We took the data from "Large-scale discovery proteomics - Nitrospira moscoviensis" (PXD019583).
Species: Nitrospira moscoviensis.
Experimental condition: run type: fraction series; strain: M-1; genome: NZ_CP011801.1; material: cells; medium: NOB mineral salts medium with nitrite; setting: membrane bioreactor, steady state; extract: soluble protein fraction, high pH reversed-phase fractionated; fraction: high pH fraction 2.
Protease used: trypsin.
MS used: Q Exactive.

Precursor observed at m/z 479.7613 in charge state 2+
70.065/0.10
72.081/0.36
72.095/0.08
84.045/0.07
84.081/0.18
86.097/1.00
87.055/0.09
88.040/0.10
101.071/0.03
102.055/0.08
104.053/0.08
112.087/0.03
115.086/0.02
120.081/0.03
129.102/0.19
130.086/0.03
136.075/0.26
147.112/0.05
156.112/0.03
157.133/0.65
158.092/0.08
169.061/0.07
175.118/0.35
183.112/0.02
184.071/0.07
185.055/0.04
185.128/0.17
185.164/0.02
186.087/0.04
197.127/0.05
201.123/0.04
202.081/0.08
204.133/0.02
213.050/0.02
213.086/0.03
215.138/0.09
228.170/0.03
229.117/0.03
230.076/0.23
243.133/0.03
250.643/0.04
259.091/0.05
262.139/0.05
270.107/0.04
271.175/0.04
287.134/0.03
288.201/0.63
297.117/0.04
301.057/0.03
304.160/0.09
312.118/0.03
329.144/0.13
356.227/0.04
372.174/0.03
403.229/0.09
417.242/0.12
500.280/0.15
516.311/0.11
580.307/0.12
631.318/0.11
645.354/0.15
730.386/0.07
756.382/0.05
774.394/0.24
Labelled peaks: immonium V = 72.081, immonium E-18 = 84.045, immonium L/I = 86.097, immonium E = 102.055, immonium R-17 = 112.087, a2 = 157.133, y1-17 = 158.092, y1 = 175.118, b2 = 185.128, internal VE-28 = 201.123, internal LE-28 = 215.138, internal VE = 229.117, internal LE = 243.133, internal EE = 259.091, y2-17 = 287.134, y2 = 304.160, internal LEE = 372.174, y3 = 403.229, y4 = 516.311, y5 = 645.354, y6-18 = 756.382, y6 = 774.394
Shortlist:
#1 ALEELVER | 99%
PTMs: none; Elemental formula: C41H71N11O15; Calculated monoisotopic mass: 957.5131 Da; Mass error: -5.3 ppm; Bonds covered: 6 of 7; Taxon: Nitrospira moscoviensis
Likely also present: NDVMPDLR [z=2] - b2 = 230.076, y2 = 288.201, b3 = 329.144, y4 = 500.280, y5 = 631.318, y6 = 730.386